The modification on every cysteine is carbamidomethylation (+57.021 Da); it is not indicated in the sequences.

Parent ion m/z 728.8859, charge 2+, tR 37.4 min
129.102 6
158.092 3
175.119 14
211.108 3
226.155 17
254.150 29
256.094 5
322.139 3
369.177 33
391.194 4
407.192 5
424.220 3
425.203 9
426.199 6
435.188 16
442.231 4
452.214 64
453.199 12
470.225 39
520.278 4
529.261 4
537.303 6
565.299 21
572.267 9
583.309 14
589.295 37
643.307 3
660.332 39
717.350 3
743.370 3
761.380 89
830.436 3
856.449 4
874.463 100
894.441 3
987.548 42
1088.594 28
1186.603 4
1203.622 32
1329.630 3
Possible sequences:
#1 (+26)-INDTLLTAPTSER 90%
Intensity explained: 88% | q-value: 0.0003 | Organism: Flavobacterium johnsoniae | Residues whose order the peaks leave open: I1-N2, P9-T10, S11-E12
Ions assigned:
129.102 6 ?
158.092 3 y_1-NH3
175.119 14 y_1
211.108 3 ?
226.155 17 a_2
254.150 29 b_2
256.094 5 ?
322.139 3 ?
369.177 33 b_3
391.194 4 y_3
407.192 5 ?
424.220 3 ?
425.203 9 ?
426.199 6 ?
435.188 16 ?
442.231 4 a_4
452.214 64 b_4-H2O
453.199 12 b_4-NH3
470.225 39 b_4
520.278 4 ?
529.261 4 ?
537.303 6 ?
565.299 21 b_5-H2O
572.267 9 y_5-NH3
583.309 14 b_5
589.295 37 y_5
643.307 3 y_6-NH3
660.332 39 y_6
717.350 3 ?
743.370 3 y_7-H2O
761.380 89 y_7
830.436 3 ?
856.449 4 y_8-H2O
874.463 100 y_8
894.441 3 ?
987.548 42 y_9
1088.594 28 y_10
1186.603 4 y_11-NH3
1203.622 32 y_11
1329.630 3 ?

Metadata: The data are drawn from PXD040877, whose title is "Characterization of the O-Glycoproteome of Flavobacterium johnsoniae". Species: Flavobacterium johnsoniae UW101. The study characterises the O-glycoproteome of the gliding Bacteroidota bacterium Flavobacterium johnsoniae, identifying glycosylation sites and the major glycan structure. Cells were fractionated into membrane (cell envelope), soluble and culture fluid fractions. Each fraction was separated by SDS-PAGE into 12 bands and analysed. Recorded for this sample: strain: UW101; extract: SDS-PAGE gel bands, trypsin digest. The digest was prepared with trypsin. Instrument of acquisition: Orbitrap Fusion Lumos.